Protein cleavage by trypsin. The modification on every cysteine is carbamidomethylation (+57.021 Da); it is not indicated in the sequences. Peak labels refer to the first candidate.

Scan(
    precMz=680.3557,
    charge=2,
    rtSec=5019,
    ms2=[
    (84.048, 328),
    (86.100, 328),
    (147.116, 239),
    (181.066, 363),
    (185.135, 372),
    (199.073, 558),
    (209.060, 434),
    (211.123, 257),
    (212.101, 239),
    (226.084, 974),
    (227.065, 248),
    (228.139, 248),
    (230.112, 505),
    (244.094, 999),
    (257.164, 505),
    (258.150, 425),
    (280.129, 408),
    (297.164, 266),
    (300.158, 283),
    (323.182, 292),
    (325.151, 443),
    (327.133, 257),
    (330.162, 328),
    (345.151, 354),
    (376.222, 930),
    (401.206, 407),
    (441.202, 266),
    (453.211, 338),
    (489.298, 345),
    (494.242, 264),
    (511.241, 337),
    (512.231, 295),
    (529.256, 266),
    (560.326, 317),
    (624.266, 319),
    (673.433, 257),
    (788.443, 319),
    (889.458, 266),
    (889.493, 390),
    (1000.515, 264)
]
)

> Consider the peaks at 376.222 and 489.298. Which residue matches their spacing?
The gap amounts to 113.076; the matching residue is leucine or isoleucine (L/I) at residue mass 113.084.

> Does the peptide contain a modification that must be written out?
Negative.

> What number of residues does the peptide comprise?
12 residues.

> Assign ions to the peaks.
b2-18 (226.08), b2-17 (227.07), b2 (244.09), y2-17 (258.15), DLA internal (300.16), b3-18 (325.15), y3 (376.22), TDLA internal (401.21), b4-18 (453.21), y4 (489.30), y6 (673.43), y7 (788.44), y8 (889.49), y9-17 (1000.52)

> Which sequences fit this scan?
ENVQTDLAITQK (prob. 0.99)

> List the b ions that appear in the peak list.
b2.

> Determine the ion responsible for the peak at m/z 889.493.
Peak at m/z 889.493, assigned y8: the last 8 residues (TDLAITQK), charge 1+.

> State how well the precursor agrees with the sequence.
The deviation from the calculated m/z of 680.3594 is -5.4 ppm.

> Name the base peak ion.
The ion at m/z 244.094 is b2, corresponding to the first 2 residues (EN), charge 1+.